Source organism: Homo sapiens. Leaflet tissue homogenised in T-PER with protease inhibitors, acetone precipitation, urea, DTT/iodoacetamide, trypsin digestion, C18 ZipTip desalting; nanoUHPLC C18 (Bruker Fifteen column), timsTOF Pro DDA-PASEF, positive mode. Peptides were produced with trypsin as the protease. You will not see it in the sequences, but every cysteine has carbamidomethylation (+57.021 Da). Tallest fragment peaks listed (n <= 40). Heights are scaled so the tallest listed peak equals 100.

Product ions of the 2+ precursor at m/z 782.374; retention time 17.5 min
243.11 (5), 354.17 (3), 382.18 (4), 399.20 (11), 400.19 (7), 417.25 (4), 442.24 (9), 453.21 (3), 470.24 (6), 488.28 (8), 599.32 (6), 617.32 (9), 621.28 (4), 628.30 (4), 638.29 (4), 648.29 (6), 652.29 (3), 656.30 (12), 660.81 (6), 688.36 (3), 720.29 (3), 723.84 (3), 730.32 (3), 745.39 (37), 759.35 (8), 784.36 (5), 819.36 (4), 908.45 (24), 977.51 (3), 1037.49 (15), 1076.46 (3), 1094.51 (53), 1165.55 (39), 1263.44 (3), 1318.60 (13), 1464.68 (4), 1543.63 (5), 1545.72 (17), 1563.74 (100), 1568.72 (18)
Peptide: AQNVGEGGAYEAELR [0.55]; AQNVGGEGAYEAELR [0.35]
These differ by one swap of neighbours.
Peak assignments (best match): 1563.74 is precursor | 1094.51 is y10 | 908.45 is y8 | 656.30 is b7 | 399.20 is QNVG internal | 617.32 is y5 | 442.24 is a5 | 488.28 is y4 | 470.24 is b5 | 599.32 is y5-H2O | 784.36 is b9 | 638.29 is b7-H2O | 417.25 is y3 | 628.30 is a7 | 1076.46 is b11 | 453.21 is b5-NH3